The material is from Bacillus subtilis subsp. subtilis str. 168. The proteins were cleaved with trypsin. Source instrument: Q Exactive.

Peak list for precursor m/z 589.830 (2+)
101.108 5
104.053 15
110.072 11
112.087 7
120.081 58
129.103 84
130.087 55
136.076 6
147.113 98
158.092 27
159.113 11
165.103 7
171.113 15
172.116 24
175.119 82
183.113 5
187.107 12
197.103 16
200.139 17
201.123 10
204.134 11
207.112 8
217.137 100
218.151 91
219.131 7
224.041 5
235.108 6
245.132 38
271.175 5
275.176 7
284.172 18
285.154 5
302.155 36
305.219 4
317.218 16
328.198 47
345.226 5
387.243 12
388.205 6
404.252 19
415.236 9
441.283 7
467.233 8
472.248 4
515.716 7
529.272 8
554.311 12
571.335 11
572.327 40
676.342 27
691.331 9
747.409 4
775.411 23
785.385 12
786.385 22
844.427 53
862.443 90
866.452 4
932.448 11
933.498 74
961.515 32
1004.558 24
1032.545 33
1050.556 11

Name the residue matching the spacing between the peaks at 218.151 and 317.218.
The match is valine (V): gap 99.067, residue mass 99.068.

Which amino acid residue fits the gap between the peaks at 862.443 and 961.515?
The residue matching the gap of 99.072 is valine (V), residue mass 99.068.

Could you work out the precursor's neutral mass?
Subtract 1.00728 from the m/z and multiply the result by 2: 1177.645 Da.

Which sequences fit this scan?
  GRVSEFVSVAK, firm, 99%

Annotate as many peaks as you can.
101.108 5 Imm-K
104.053 15 ?
110.072 11 ?
112.087 7 Imm-R-NH3
120.081 58 Imm-F
129.103 84 y1-H2O+
130.087 55 y1-NH3+
136.076 6 ?
147.113 98 y1+
158.092 27 ?
159.113 11 VS-CO internal
165.103 7 ?
171.113 15 VA internal
172.116 24 ?
175.119 82 ?
183.113 5 ?
187.107 12 VS internal
197.103 16 b2-NH3+
200.139 17 y2-H2O+
201.123 10 y2-NH3+
204.134 11 ?
207.112 8 ?
217.137 100 ?
218.151 91 y2+
219.131 7 ?
224.041 5 ?
235.108 6 ?
245.132 38 ?
271.175 5 ?
275.176 7 ?
284.172 18 ?
285.154 5 ?
302.155 36 ?
305.219 4 ?
317.218 16 y3+
328.198 47 ?
345.226 5 ?
387.243 12 ?
388.205 6 b7++
404.252 19 y4+
415.236 9 ?
441.283 7 ?
467.233 8 ?
472.248 4 b9-H2O++
515.716 7 ?
529.272 8 b5+
554.311 12 ?
571.335 11 ?
572.327 40 ?
676.342 27 b6+
691.331 9 ?
747.409 4 ?
775.411 23 b7+
785.385 12 ?
786.385 22 ?
844.427 53 b8-H2O+
862.443 90 b8+
866.452 4 y8+
932.448 11 ?
933.498 74 ?
961.515 32 b9+
1004.558 24 a10+
1032.545 33 b10+
1050.556 11 ?

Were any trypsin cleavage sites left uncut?
Uncut after R2; total 1.